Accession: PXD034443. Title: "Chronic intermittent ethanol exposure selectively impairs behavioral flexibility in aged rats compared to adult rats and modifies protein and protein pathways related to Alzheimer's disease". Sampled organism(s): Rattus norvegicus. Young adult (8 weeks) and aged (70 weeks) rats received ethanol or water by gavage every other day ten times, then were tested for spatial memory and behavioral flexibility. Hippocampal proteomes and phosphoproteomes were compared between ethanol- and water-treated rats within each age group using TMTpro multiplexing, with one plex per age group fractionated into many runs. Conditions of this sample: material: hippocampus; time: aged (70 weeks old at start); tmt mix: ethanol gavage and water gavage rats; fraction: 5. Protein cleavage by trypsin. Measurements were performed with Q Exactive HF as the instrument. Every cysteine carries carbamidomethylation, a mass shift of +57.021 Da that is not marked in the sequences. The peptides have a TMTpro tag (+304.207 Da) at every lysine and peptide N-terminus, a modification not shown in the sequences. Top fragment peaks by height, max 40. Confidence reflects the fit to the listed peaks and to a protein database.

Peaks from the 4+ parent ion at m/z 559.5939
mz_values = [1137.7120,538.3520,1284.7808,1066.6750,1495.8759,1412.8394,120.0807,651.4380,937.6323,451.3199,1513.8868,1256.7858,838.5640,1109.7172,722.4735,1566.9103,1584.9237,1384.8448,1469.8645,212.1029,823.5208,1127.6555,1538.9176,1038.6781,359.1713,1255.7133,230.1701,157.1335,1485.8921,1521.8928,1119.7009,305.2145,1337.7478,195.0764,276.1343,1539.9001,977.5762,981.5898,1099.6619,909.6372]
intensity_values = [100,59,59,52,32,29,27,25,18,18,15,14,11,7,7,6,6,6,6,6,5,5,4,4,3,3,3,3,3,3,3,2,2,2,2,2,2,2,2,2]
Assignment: TKVEAFQTAISK
ID confidence: 0.99
Also possible: nothing close
Modified residues: only the fixed ones
Precursor error: +0.4 ppm
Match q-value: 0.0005
Order not fixed by the main ion series: T1-K2
Peak assignments: F immonium 120.08 | FQ internal 276.13 | cleaved tag 305.21 | y1 451.32 | y2 538.35 | y3 651.44 | y4 722.47 | y5 823.52 | b2 838.56 | a3 909.64 | b3 937.63 | a4 1038.68 | b4 1066.68 | a5 1109.72 | b5-H2O 1119.70 | b5 1137.71 | a6 1256.79 | b6 1284.78 | a7 1384.84 | b7 1412.84 | a8 1485.89 | b8-H2O 1495.88 | b8 1513.89 | b9-H2O 1566.91 | b9 1584.92